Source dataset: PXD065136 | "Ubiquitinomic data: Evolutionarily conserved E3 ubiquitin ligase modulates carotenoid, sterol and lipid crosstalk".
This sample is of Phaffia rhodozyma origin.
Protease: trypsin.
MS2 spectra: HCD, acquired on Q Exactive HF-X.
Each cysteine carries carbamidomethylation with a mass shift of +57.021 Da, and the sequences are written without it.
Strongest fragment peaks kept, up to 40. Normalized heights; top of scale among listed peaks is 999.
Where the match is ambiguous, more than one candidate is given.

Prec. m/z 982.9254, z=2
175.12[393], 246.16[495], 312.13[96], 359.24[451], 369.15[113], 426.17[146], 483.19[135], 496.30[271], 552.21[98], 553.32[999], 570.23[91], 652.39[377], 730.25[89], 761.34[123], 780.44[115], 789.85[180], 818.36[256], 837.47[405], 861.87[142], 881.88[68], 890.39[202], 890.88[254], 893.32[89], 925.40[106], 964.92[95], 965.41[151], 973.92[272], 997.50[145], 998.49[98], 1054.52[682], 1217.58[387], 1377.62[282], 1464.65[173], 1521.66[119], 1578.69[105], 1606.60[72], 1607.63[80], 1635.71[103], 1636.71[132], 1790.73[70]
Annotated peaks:
175.12,y1
246.16,y2
359.24,y3
496.30,y4
553.32,y5
652.39,y6
780.44,y7
837.47,y8
997.50,y9
1054.52,y10
1217.58,y11
1377.62,y12
1464.65,y13
1521.66,y14
761.34,y14++
1578.69,y15
789.85,y15++
1635.71,y16
818.36,y16++
861.87,y17++
890.39,y18++
1606.60,b18
1790.73,b20
881.88,y18-NH3++
312.13,b5-H2O
369.15,b6-H2O
426.17,b7-H2O
483.19,b8-H2O
570.23,b9-H2O
730.25,b10-H2O
893.32,b11-H2O
973.92,prec-H2O++
890.88,y18++ M+1
1636.71,y16 M+1
Ranked matches:
  GGAGSGGGSCYGCGQVGHLAR [99%]
Modifications: only the fixed ones
Calculated monoisotopic mass: 1963.8377 Da
Mass error: -0.8 ppm
Explained intensity: 93%
Organism: Phaffia rhodozyma
Neutral mass: 1963.836 Da